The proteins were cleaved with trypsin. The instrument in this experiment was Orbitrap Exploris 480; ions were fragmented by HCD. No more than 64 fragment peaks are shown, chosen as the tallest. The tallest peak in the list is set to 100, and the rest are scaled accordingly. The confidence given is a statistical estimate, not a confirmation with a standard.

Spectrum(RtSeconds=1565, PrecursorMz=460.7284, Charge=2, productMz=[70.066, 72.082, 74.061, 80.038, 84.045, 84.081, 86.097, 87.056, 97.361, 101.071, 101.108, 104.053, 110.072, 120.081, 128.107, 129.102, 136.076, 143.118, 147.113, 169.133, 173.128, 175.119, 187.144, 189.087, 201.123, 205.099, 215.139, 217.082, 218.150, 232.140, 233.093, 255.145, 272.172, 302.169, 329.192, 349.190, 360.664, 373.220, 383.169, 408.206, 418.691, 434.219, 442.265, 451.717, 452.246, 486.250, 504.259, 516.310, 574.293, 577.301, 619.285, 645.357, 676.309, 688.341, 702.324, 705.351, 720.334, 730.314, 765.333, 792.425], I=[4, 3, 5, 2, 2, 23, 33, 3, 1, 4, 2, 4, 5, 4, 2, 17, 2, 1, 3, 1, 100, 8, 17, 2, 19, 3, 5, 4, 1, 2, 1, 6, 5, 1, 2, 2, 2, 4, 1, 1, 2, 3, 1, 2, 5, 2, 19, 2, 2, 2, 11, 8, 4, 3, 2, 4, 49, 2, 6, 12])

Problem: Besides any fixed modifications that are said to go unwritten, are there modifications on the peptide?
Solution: No modification to report.

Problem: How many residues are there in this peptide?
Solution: It contains 8 residues.

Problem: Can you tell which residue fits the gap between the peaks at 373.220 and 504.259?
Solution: That is a gap of 131.039, so it matches methionine (M) (residue mass 131.040).

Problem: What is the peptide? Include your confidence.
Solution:
1) SITDMTPR | very high, 99%

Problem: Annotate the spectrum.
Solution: 175.119 y1 | 272.172 y2 | 373.220 y3 | 504.259 y4 | 619.285 y5 | 720.334 y6 | 201.123 b2 | 302.169 b3 | 255.145 y2-NH3 | 486.250 y4-H2O | 702.324 y6-H2O | 408.206 y7-H2O^2 | 173.128 a2 | 187.144 int IT-CO | 189.087 int TD-CO | 205.099 int MT-CO | 215.139 int IT | 217.082 int TD | 233.093 int MT | 70.066 imm P | 74.061 imm T | 86.097 imm L/I | 104.053 imm M

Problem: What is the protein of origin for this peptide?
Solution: NADH-quinone oxidoreductase chain 13 (nqo13, P29925), residues 453 to 460.

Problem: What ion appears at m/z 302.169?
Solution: For m/z 302.169, the assignment is b3: the first 3 residues (SIT), charge 1+.

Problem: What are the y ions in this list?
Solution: y1, y2, y3, y4, y5 and y6.

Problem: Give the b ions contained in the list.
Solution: b2 and b3.